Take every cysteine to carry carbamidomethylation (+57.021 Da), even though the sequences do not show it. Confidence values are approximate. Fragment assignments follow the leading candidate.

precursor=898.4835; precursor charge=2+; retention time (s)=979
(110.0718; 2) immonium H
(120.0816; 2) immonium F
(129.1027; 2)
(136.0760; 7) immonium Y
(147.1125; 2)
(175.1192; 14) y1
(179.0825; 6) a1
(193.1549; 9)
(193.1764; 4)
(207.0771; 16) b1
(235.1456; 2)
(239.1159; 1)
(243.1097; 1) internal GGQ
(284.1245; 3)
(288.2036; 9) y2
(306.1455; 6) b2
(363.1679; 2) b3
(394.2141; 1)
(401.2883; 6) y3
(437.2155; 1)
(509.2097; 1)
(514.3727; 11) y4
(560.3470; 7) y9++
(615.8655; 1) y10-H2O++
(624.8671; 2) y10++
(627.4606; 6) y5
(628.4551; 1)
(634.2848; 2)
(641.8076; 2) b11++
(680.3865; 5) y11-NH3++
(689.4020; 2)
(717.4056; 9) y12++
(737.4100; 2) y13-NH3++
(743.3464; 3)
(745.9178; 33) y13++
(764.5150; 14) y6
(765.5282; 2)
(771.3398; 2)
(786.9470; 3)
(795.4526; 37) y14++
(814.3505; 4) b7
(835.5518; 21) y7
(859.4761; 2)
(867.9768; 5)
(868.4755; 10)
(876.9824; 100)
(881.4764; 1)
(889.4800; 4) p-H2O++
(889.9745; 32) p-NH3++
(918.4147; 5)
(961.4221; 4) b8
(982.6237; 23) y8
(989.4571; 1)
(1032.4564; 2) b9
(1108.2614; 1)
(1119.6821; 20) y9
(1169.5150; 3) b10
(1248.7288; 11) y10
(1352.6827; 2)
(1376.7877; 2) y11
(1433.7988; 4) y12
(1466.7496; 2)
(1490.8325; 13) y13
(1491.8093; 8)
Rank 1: (carb)-YVGGQEHFAHLLILR
Posterior probability: 0.99
Mods: carbamylation on the N-terminus | Elemental formula: C83H126N24O21 | Error: -0.3 ppm | Intensity explained: 66% | Backbone bonds with an ion: 14 of 14 | Protein match: Alpha-1-acid glycoprotein 1 (ORM1, P02763) | Location: 109-123 | Organism: Homo sapiens | Precursor neutral mass: 1794.952 Da | Residues the ladder does not order: none

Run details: Sample source (organism): Homo sapiens. Plasma or serum proteins digested (trypsin) in an automatable workflow; some samples depleted and fractionated by basic reversed-phase; single-run 20 min gradient LC-MS/MS on Q Exactive instruments with label-free quantification. Digestion of the proteins employed trypsin. Fragmentation by HCD.